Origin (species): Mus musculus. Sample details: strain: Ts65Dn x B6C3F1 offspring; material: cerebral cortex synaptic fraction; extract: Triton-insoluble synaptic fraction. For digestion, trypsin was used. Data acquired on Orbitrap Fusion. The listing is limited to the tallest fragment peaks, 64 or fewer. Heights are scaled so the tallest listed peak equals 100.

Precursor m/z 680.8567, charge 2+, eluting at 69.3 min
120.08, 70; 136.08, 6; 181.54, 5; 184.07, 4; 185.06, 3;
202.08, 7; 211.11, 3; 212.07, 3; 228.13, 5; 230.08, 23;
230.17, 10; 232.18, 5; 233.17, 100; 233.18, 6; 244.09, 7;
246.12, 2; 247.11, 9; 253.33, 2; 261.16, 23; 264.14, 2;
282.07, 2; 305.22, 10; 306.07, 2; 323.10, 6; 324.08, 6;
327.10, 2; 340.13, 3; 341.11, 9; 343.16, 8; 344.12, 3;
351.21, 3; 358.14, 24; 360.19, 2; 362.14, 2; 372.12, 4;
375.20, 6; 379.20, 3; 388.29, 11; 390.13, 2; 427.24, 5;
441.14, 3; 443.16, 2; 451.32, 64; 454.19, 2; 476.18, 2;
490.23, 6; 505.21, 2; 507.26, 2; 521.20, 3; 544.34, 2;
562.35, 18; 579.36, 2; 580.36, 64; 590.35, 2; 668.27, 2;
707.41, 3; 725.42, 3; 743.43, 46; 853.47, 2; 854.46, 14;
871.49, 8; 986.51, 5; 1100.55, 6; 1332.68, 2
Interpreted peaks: 120.08: immonium F; 136.08: immonium Y; 202.08: internal ND-CO; 228.13: internal IN; 230.08: internal ND; 233.17: a2; 244.09: internal DQ; 261.16: b2; 305.22: intact tag; 343.16: internal IND; 358.14: internal NDQ; 375.20: b3; 427.24: y4-H2O(2+); 451.32: y1; 490.23: b4; 521.20: internal NDQY; 562.35: y2-H2O; 580.36: y2; 725.42: y3-H2O; 743.43: y3; 854.46: y4-NH3; 871.49: y4; 986.51: y5; 1100.55: y6
Interpretation: FINDQYEK(tmtpro) (confident)
Molecular formula: C56[13C]7H94N12[15N]2O19 | Calculated monoisotopic mass: 1359.6995 Da | Backbone bonds with an ion: 6 of 7 | Protein: Septin-9 (Septin9, Q80UG5) | Residues whose order the peaks leave open: F1-I2